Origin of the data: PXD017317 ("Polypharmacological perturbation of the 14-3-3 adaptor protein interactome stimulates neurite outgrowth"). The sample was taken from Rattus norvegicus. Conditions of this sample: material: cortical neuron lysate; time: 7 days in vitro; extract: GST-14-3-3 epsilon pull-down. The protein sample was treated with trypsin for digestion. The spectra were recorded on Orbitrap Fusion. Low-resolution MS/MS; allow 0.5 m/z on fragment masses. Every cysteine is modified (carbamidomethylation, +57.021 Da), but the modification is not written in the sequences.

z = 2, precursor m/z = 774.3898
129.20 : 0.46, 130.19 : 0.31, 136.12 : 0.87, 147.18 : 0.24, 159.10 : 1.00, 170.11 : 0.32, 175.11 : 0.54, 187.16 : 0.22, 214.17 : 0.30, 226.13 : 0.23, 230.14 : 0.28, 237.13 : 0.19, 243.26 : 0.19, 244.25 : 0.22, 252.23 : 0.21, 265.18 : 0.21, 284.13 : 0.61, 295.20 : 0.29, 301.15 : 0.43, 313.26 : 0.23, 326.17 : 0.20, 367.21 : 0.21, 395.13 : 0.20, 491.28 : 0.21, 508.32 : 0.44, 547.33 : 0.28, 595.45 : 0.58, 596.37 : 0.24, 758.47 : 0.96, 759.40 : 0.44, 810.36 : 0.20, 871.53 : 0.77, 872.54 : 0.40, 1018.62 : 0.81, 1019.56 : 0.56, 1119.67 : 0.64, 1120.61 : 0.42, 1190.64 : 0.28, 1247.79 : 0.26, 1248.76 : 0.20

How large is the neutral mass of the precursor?
1546.765 Da = 2 × (m/z − 1.00728).

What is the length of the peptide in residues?
Its length is 12 residues.

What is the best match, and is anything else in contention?
WNQTFIYSPVHR
Match confidence: 99%

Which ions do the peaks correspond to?
136.12 imm Y
175.11 y(1)
284.13 b(2)-NH3
295.20 y(2)-NH3
301.15 b(2)
491.28 y(4)-NH3
508.32 y(4)
595.45 y(5)
596.37 y(5) isotope
758.47 y(6)
759.40 y(6) isotope
871.53 y(7)
872.54 y(7) isotope
1018.62 y(8)
1019.56 y(8) isotope
1119.67 y(9)
1120.61 y(9) isotope
1247.79 y(10)
1248.76 y(10) isotope

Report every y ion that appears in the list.
y1, y4, y5, y6, y7, y8, y9 and y10.

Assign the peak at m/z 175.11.
The peak at m/z 175.11 comes from y(1), that is, the last residue (R), charge 1+.

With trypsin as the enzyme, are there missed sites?
It has none.

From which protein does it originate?
Regulating synaptic membrane exocytosis protein 2 (Rims2, Q9JIS1), residues 810 to 821.